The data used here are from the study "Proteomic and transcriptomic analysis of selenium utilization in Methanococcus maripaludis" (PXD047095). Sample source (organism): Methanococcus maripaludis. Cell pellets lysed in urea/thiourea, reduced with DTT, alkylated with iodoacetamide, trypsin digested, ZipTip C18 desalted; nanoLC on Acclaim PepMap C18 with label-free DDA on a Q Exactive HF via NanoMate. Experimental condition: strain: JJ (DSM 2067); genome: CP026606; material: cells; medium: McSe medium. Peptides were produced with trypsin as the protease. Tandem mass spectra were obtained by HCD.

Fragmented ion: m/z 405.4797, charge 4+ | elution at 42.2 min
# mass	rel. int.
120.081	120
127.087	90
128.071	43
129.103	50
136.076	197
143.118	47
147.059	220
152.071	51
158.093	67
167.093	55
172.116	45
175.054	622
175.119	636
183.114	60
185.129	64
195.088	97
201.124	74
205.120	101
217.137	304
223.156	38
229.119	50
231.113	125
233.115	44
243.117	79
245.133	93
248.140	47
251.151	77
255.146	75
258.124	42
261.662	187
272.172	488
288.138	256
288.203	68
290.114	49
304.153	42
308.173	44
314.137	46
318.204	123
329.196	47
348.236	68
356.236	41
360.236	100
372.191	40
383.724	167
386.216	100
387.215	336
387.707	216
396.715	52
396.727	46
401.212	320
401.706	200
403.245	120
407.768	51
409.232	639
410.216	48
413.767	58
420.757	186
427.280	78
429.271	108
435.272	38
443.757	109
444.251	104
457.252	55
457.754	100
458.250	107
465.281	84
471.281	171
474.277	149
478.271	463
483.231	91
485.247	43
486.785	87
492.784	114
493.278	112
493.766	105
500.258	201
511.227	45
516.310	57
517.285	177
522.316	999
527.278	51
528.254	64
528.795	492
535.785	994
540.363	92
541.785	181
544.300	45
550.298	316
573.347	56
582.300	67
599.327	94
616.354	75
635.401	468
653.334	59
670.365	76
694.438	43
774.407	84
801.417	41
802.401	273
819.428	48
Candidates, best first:
  QFIVHGHIAVNGK[+43.0058]R (0.40)
Marked peaks:
y(1)+	175.119
y(3)+	403.245
y(4)+	517.285
y(5)+	616.354
b(7)+	819.428
b(7)++	410.216
y(1)-NH3+	158.093
y(2)-NH3+	329.196
y(3)-NH3+	386.216
y(4)-NH3+	500.258
y(5)-NH3+	599.327
y(6)-NH3+	670.365
b(2)-H2O+	258.124
b(3)-NH3+	372.191
b(7)-H2O+	801.417
b(7)-NH3+	802.401
b(7)-H2O++	401.212
b(7)-NH3++	401.706
b(8)-H2O++	457.754
b(8)-NH3++	458.250
b(9)-H2O++	493.278
b(9)-NH3++	493.766
a(2)+	248.140
int GHI	308.173
immonium F	120.081